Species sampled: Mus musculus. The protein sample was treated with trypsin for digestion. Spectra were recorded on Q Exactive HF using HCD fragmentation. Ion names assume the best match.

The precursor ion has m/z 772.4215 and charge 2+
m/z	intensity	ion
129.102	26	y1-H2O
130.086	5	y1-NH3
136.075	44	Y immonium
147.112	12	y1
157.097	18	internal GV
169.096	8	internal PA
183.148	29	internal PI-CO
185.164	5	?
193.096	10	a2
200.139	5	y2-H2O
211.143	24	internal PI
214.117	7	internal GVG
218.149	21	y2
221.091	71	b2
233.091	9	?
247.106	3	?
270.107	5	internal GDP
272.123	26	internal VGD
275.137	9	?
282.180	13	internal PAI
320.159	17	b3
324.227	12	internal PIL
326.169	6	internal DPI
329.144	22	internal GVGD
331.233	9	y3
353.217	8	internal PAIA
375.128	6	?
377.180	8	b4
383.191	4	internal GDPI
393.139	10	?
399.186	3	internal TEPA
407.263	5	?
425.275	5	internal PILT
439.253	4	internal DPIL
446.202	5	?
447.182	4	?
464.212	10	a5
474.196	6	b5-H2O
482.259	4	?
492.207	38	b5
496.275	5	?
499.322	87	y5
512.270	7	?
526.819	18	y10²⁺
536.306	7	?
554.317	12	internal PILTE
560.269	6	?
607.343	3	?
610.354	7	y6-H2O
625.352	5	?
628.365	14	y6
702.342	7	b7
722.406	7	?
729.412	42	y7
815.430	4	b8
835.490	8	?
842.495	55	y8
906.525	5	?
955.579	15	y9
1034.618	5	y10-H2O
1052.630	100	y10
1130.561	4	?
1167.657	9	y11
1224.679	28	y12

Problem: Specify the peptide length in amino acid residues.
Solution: The peptide has 15 residues.

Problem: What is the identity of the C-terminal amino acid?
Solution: Lysine [K].

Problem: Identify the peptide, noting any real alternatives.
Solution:
* YGVGDPILTEPAIAK, secure, 99%